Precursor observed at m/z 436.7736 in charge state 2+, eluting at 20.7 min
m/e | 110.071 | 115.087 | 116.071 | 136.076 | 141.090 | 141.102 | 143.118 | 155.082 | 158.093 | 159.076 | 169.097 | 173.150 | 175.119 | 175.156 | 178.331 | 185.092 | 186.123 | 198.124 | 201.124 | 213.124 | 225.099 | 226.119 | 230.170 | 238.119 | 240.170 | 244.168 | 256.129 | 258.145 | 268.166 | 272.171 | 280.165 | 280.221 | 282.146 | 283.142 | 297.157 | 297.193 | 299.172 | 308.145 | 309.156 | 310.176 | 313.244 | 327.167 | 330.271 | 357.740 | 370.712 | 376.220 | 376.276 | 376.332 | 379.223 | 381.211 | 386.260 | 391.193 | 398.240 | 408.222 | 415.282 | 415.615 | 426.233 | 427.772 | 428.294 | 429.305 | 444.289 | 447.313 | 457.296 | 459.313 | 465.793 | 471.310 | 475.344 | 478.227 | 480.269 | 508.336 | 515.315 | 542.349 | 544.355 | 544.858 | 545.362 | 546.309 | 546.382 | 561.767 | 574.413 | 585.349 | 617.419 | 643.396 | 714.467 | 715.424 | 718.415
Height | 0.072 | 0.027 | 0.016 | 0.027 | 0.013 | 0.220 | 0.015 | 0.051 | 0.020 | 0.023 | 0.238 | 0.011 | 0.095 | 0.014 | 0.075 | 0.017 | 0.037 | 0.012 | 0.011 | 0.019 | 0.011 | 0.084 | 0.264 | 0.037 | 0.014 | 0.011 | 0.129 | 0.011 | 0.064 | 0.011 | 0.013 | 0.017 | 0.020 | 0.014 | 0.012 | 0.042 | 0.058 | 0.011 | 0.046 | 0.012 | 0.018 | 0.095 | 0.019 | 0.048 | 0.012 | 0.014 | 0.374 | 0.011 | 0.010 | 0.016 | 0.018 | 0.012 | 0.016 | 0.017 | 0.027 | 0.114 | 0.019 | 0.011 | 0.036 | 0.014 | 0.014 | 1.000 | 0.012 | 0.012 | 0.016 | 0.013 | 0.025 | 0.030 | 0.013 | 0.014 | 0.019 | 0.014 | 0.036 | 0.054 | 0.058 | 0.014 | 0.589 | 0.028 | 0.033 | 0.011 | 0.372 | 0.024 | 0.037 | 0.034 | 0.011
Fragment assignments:
- y1, 376.276
- y2, 447.313
- y3, 546.382
- y4, 617.419
- y5, 714.467
- y5^2, 357.740
- b2, 159.076
- b3, 256.129
- b4, 327.167
- b5, 426.233
- y2-H2O, 429.305
- b3-H2O, 238.119
- b4-H2O, 309.156
- b5-H2O, 408.222
- a4, 299.172
- a5, 398.240
- precursor-H2O^2, 427.772
- int PA-CO, 141.102
- int GP, 155.082
- int PA, 169.097
- int GPA, 226.119
- int PAV, 268.166
- whole tag, 230.170
Top candidate: TGPAVAK(+229.16)
Confidence: fairly confident
Modifications: a TMT 6/10/11-plex tag on K7 | Formula: C36[13C]4H70N9[15N]O11 | Mass error: -0.4 ppm | Bonds covered: 5 of 6 | Protein: Treacle protein (TCOF1, Q13428) | Residues: 394-400

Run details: Organism: Homo sapiens. Digestion enzyme: trypsin. These are HCD spectra acquired on Orbitrap Fusion Lumos.